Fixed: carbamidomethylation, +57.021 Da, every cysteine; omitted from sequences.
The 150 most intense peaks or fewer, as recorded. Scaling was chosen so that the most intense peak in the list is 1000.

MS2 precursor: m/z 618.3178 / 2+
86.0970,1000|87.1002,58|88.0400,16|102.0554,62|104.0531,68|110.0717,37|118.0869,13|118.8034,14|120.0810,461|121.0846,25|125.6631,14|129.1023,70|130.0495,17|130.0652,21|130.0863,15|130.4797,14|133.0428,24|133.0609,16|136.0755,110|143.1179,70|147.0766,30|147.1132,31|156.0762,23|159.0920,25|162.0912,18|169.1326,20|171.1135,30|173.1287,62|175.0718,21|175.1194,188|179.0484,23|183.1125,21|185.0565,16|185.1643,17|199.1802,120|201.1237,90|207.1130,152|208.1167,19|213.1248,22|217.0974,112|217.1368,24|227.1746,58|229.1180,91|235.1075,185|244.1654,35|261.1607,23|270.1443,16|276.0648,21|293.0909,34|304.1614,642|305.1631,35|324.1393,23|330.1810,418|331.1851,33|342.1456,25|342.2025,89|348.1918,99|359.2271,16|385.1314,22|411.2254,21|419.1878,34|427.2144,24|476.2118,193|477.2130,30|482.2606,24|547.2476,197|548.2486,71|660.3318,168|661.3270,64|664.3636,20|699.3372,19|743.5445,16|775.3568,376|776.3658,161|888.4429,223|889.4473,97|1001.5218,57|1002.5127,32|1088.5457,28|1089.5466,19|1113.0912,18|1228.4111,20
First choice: FSLIDLAGN[Deamidated]ER
Conf.: high
Other contenders: nothing close
PTMs: deamidation on N9
Chemical formula: C54H86N14O19
Monoisotopic mass: 1234.6194 Da
Explained intensity: 81%
From protein: Kinesin-like protein KIF2A (KIF2A, O00139)
Organism: Homo sapiens
Neutral mass: 1234.621 Da
Stretches of unproven order: F1-S2
Peak identities:
175.12 → y1
304.16 → y2
419.19 → y3
476.21 → y4
547.25 → y5
660.33 → y6
775.36 → y7
888.44 → y8
1001.52 → y9
235.11 → b2
348.19 → b3
217.10 → b2-H2O
330.18 → b3-H2O
207.11 → a2
173.13 → int SL-CO
183.11 → int SL-H2O
199.18 → int LI-CO
201.12 → int SL
227.17 → int LI
229.12 → int ID
342.20 → int LID
86.10 → Imm-L/I
88.04 → Imm-D
102.06 → Imm-E
120.08 → Imm-F
87.10 → Imm-L/I M+1
121.08 → Imm-F M+1
208.12 → a2 M+1
305.16 → y2 M+1
331.19 → b3-H2O M+1
477.21 → y4 M+1
548.25 → y5 M+1
776.37 → y7 M+1
889.45 → y8 M+1

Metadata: The specimen is from Homo sapiens. The digestion used trypsin. Peptide fragmentation: HCD.